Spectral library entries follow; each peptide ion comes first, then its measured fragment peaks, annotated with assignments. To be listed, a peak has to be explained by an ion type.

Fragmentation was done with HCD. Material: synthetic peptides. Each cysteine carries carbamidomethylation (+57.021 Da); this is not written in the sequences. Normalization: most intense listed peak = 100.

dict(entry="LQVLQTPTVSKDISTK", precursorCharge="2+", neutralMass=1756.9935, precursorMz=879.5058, peaks={
    129.102: (21, "y1-H2O"),
    147.113: (9, "y1"),
    242.150: (58, "b2"),
    248.160: (9, "y2"),
    335.193: (12, "y3"),
    341.219: (63, "b3"),
    426.305: (7, "a4"),
    448.277: (13, "y4"),
    454.302: (18, "b4"),
    563.309: (7, "y5"),
    582.361: (13, "b5"),
    683.420: (23, "b6"),
    709.403: (30, "y13++"),
    758.932: (35, "y14++"),
    778.433: (13, "y7"),
    1075.602: (100, "y10"),
    1176.644: (60, "y11"),
    1286.695: (9, "y12-H2O"),
    1287.693: (10, "y12-NH3"),
    1304.700: (25, "y12"),
    1310.737: (8, "b12"),
    1417.787: (23, "y13"),
    1423.821: (7, "b13"),
    1516.850: (9, "y14"),
    1517.858: (9, "y14 iso1")
})
Probability correct: 99%

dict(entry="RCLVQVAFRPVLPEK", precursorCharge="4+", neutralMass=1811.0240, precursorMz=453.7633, peaks={
    120.081: (15, "immonium F"),
    129.102: (13, "y1-H2O"),
    143.118: (4, "internal VA-CO"),
    147.113: (13, "y1"),
    171.113: (5, "internal VA"),
    228.134: (5, "internal VQ"),
    265.150: (10, "b4++"),
    317.139: (17, "b2"),
    329.179: (12, "b5++"),
    341.218: (7, "internal LVQ"),
    373.208: (20, "y3"),
    402.230: (7, "a3"),
    430.222: (72, "b3"),
    493.296: (25, "y8++"),
    528.814: (84, "y9++"),
    578.351: (100, "y10++"),
    633.372: (8, "y11-H2O++"),
    633.865: (59, "y11-NH3++"),
    642.377: (71, "y11++"),
    657.349: (31, "b5")
})
Probability correct: 99%

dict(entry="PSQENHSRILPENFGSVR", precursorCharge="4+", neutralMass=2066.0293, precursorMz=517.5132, peaks={
    110.071: (15, "immonium H"),
    120.081: (86, "immonium F"),
    157.096: (9, "a2"),
    158.092: (6, "y1-NH3"),
    175.118: (29, "y1"),
    185.090: (6, "b2"),
    199.106: (10, "internal PE-CO"),
    216.097: (7, "internal SQ"),
    227.101: (13, "internal PE"),
    257.160: (9, "y2-NH3"),
    274.186: (9, "y2"),
    295.139: (7, "b3-H2O"),
    312.812: (6, "b8+++"),
    313.148: (8, "b3"),
    350.512: (6, "b9+++"),
    361.219: (25, "y3"),
    388.202: (11, "b10+++"),
    400.229: (5, "y4-H2O"),
    401.212: (6, "y4-NH3"),
    418.240: (100, "y4"),
    444.712: (5, "y8-NH3++"),
    459.714: (6, "b8-H2O++"),
    460.206: (13, "b8-NH3++"),
    468.716: (59, "b8++"),
    525.259: (40, "b9++"),
    557.296: (5, "y10-H2O++"),
    565.307: (36, "y5"),
    573.289: (9, "b10-NH3++"),
    581.800: (41, "b10++"),
    630.330: (6, "b11++"),
    662.320: (13, "y6-NH3"),
    679.354: (24, "y6"),
    694.846: (12, "b12++"),
    751.872: (5, "b13++"),
    791.367: (10, "y7-NH3"),
    808.388: (5, "y7"),
    869.425: (5, "y15-NH3++"),
    888.418: (12, "y8-NH3"),
    905.446: (6, "y8"),
    1162.598: (10, "b10")
})
Probability correct: 99%

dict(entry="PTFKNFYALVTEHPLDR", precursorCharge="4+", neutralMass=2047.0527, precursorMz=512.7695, peaks={
    110.071: (34, "immonium H"),
    120.081: (40, "immonium F"),
    136.075: (43, "immonium Y"),
    157.133: (18, "internal AL-CO"),
    171.112: (20, "a2"),
    173.127: (5, "internal VT-CO"),
    175.119: (24, "y1"),
    183.148: (9, "internal PL-CO"),
    185.127: (12, "internal AL"),
    185.164: (11, "internal LV-CO"),
    199.107: (14, "b2"),
    201.123: (6, "internal VT"),
    207.112: (7, "internal YA-CO"),
    211.142: (6, "internal PL"),
    213.159: (5, "internal LV"),
    234.123: (7, "internal NF-CO"),
    235.107: (10, "internal YA"),
    250.643: (18, "y4++"),
    262.118: (6, "internal NF"),
    276.170: (8, "internal FK"),
    290.146: (5, "y2"),
    319.173: (25, "y5++"),
    348.190: (6, "internal YAL"),
    359.681: (5, "b6-NH3++"),
    368.155: (7, "internal TEH"),
    403.228: (6, "y3"),
    434.218: (35, "y7++"),
    474.272: (5, "b4"),
    483.752: (41, "y8++"),
    491.261: (5, "internal TFKN"),
    500.282: (100, "y4"),
    540.295: (22, "y9++"),
    541.786: (5, "b9++"),
    568.301: (8, "y14+++"),
    575.813: (35, "y10++"),
    617.327: (7, "y15+++"),
    637.339: (36, "y5"),
    651.003: (10, "y16+++"),
    657.346: (11, "y11++"),
    730.877: (6, "y12++"),
    735.379: (10, "b6"),
    766.382: (16, "y6"),
    867.427: (53, "y7"),
    966.494: (22, "y8"),
    969.484: (8, "b8")
})
Probability correct: 99%

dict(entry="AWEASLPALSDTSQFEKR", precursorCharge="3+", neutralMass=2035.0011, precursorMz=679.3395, peaks={
    120.081: (5, "immonium F"),
    159.092: (4, "immonium W"),
    169.097: (4, "internal PA"),
    175.119: (5, "y1"),
    230.128: (28, "a2"),
    258.123: (51, "b2"),
    270.107: (9, "internal EAS-H2O"),
    282.181: (4, "internal LPA"),
    288.117: (7, "internal EAS"),
    303.212: (5, "y2"),
    316.127: (3, "internal WE"),
    387.165: (12, "b3"),
    484.242: (4, "internal PALSD"),
    605.805: (6, "y10++"),
    641.322: (4, "y11++"),
    673.341: (3, "precursor-H2O+++"),
    681.344: (4, "y12-NH3++"),
    689.850: (100, "y12++"),
    746.392: (13, "y13++"),
    789.907: (20, "y14++"),
    816.426: (3, "y15-H2O++"),
    825.426: (31, "y15++"),
    889.948: (44, "y16++"),
    895.465: (7, "y7"),
    1010.489: (5, "y8"),
    1097.520: (17, "y9"),
    1210.609: (6, "y10"),
    1281.643: (3, "y11"),
    1378.696: (20, "y12")
})
Probability correct: 99%

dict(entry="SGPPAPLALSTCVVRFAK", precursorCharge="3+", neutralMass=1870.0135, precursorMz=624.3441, peaks={
    120.080: (44, "immonium F"),
    127.086: (25, "internal GP-CO"),
    129.102: (63, "y1-H2O"),
    130.086: (24, "y1-NH3"),
    133.043: (17, "immonium C(cam)"),
    141.102: (39, "internal PA-CO"),
    145.060: (14, "b2"),
    147.112: (36, "y1"),
    155.081: (27, "internal GP"),
    157.133: (16, "internal LA-CO"),
    169.097: (49, "internal PA"),
    183.149: (78, "internal PL-CO"),
    185.128: (16, "internal LA"),
    195.112: (21, "internal PP"),
    201.122: (11, "y2-NH3"),
    211.143: (74, "internal PL"),
    224.102: (11, "b3-H2O"),
    242.113: (18, "b3"),
    266.149: (45, "internal PPA"),
    282.180: (100, "internal APL"),
    353.219: (12, "internal APLA"),
    365.220: (18, "y3"),
    379.234: (18, "internal PAPL"),
    395.265: (24, "internal PLAL"),
    410.202: (11, "b5"),
    440.246: (12, "y7++"),
    450.269: (23, "internal PAPLA"),
    476.284: (17, "internal PPAPL"),
    521.317: (24, "y4"),
    534.289: (12, "y9++"),
    547.323: (52, "internal PPAPLA"),
    576.327: (13, "y16+++"),
    620.387: (35, "y5"),
    626.346: (31, "y11++"),
    682.891: (12, "y12++"),
    719.456: (33, "y6"),
    731.415: (81, "y13++"),
    731.914: (83, "y13++ iso1"),
    766.936: (13, "y14++"),
    767.435: (19, "y14++ iso1"),
    815.457: (24, "y15++"),
    879.485: (41, "y7"),
    980.533: (46, "y8"),
    1050.544: (11, "y9-NH3"),
    1067.563: (92, "y9"),
    1180.647: (52, "y10"),
    1251.682: (51, "y11"),
    1461.819: (17, "y13")
})
Probability correct: 99%